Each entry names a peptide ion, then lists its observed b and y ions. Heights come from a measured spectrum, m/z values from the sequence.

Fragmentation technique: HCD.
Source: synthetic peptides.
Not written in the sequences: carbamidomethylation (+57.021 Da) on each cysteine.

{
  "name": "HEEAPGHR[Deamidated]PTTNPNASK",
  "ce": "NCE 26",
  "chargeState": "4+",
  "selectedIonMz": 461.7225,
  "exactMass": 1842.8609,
  "ms2": [[147.113, 0.070, "y1"], [234.098, 0.010, "b4^2+"], [234.145, 0.060, "y2"], [258.642, 0.800, "y5^2+"], [267.109, 0.100, "b2"], [305.182, 0.150, "y3"], [315.664, 0.010, "y6^2+"], [371.841, 0.060, "b10^3+"], [379.664, 0.040, "b7^2+"], [396.151, 0.110, "b3"], [419.225, 0.170, "y4"], [443.537, 0.020, "b12^3+"], [458.207, 0.280, "b8^2+"], [467.188, 0.170, "b4"], [506.733, 0.040, "b9^2+"], [516.278, 1.000, "y5"], [557.257, 0.170, "b10^2+"], [566.592, 0.020, "b16^3+"], [607.781, 0.110, "b11^2+"], [621.263, 0.050, "b6"], [630.321, 0.160, "y6"], [664.803, 0.230, "b12^2+"], [731.368, 0.060, "y7"], [758.322, 0.040, "b7"], [915.407, 0.090, "b8"]]
}

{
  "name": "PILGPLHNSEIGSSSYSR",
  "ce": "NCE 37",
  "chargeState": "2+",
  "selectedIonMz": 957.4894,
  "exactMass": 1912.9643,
  "ms2": [[175.119, 0.320, "y1"], [211.144, 0.760, "b2"], [324.228, 0.130, "b3"], [381.250, 0.120, "b4"], [662.300, 0.350, "y12^2+"], [743.332, 0.510, "y7"], [795.879, 0.340, "y15^2+"], [852.421, 0.160, "y16^2+"], [856.416, 0.400, "y8"], [985.458, 0.160, "y9"], [1072.491, 0.700, "y10"], [1186.533, 1.000, "y11"], [1323.592, 0.790, "y12"], [1436.676, 0.110, "y13"], [1590.751, 0.450, "y15"], [1703.835, 0.160, "y16"]]
}

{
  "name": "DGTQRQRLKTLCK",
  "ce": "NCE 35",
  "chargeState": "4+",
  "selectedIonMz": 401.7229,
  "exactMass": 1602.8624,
  "ms2": [[147.113, 0.560, "y1"], [173.056, 0.080, "b2"], [210.617, 0.030, "y3^2+"], [261.141, 0.070, "y4^2+"], [307.143, 0.840, "y2"], [401.577, 0.090, "y9^3+"], [420.228, 0.460, "y3"], [433.249, 0.070, "b11^3+"], [444.263, 0.460, "y10^3+"], [477.945, 0.540, "y11^3+"], [496.952, 1.000, "y12^3+"], [521.275, 0.230, "y4"], [523.811, 0.070, "y8^2+"], [542.305, 0.250, "b9^2+"], [592.828, 0.070, "b10^2+"], [649.370, 0.090, "y5"]]
}

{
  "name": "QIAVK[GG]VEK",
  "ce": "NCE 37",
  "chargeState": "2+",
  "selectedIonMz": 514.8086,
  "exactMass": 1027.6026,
  "ms2": [[147.113, 0.400, "y1"], [242.150, 0.110, "b2"], [276.155, 0.280, "y2"], [313.187, 0.080, "b3"], [358.719, 0.050, "y5^2+"], [375.224, 0.430, "y3"], [394.237, 0.200, "y6^2+"], [412.255, 0.030, "b4"], [617.362, 0.920, "y4"], [716.430, 0.370, "y5"], [787.467, 1.000, "y6"], [882.504, 0.020, "b7"], [900.551, 0.070, "y7"]]
}